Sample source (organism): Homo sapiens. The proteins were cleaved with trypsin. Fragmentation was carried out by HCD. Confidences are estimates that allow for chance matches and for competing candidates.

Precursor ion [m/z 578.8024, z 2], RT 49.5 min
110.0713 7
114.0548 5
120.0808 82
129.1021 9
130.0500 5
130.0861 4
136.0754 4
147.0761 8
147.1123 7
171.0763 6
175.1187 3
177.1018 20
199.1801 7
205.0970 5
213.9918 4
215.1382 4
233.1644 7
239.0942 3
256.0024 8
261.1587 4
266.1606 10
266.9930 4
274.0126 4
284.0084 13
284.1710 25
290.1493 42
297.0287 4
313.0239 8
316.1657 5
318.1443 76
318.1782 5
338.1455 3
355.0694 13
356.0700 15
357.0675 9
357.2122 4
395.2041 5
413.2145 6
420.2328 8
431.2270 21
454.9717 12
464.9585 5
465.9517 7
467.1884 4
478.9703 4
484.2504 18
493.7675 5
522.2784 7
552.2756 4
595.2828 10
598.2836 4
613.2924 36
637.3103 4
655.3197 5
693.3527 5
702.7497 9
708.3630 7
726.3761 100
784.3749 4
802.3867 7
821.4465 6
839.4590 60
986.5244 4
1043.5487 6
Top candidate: (ac)-AGFIIEAEHK
Estimated confidence: confident
Alternative assignments: none found
Molecular formula: C53H81N13O16; Bond coverage: 9 of 9; Taxon: Homo sapiens; Residues the ladder does not order: none
Peak labels: imm H (110.0713); b1 (114.0548); imm F (120.0808); y1-H2O (129.1021); y1-NH3 (130.0861); y1 (147.1123); b2 (171.0763); internal GF-CO (177.1018); internal GF (205.0970); internal FI-CO (233.1644); internal FI (261.1587); y2-H2O (266.1606); y2 (284.1710); a3 (290.1493); b3 (318.1443); internal GFI (318.1782); internal AEH (338.1455); y3-H2O (395.2041); y3 (413.2145); y7++ (420.2328); b4 (431.2270); internal EAEH (467.1884); y4 (484.2504); y8++ (493.7675); y9++ (522.2784); y5-H2O (595.2828); y5 (613.2924); y6-H2O (708.3630); y6 (726.3761); y7-H2O (821.4465); y7 (839.4590); y8 (986.5244); y9 (1043.5487)